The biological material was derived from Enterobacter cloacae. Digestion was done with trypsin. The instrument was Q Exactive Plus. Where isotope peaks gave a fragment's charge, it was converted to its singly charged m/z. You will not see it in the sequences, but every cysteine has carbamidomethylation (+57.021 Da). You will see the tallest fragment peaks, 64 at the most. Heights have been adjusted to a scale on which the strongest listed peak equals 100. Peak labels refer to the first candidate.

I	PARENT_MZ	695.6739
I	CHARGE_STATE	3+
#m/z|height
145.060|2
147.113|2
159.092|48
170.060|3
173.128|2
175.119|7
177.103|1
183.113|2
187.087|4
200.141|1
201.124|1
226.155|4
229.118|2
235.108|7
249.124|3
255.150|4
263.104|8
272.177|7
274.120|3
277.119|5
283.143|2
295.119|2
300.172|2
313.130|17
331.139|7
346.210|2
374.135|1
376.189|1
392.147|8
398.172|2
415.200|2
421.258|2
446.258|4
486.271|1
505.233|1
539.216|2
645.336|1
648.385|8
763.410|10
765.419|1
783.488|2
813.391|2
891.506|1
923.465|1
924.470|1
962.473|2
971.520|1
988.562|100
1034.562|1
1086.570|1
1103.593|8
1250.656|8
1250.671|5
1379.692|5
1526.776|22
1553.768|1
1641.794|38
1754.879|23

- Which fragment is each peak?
  988.562  y8
159.092  imm. W
1641.794  y13
1754.879  y14
1526.776  y12
313.130  b3-H2O
763.410  y6
1103.593  y9
1250.656  y10
392.147  int DFE
263.104  int DF
648.385  y5
235.108  int DF-CO
331.139  b3
272.177  int WL-CO
175.119  y1
277.119  int FE
1379.692  y11
446.258  y7++
226.155  int PK
249.124  int FE-CO
274.120  int SW
229.118  int LD
539.216  int DFEF
421.258  y3
300.172  int WL
962.473  y15-NH3++
415.200  int WLD
145.060  b2
891.506  y7
505.233  int LDFE
201.124  int LD-CO
374.135  int DFE-H2O
376.189  int LDF
971.520  y8-NH3
1086.570  y9-NH3
486.271  y8-NH3++

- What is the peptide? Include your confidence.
  GSWLDFEFDPKDNLFVR [high]

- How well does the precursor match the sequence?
  Expected m/z 695.6741; deviation -0.2 ppm.

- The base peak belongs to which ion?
  The peak at m/z 988.562 belongs to y8, i.e. the last 8 residues (PKDNLFVR), charge 1+.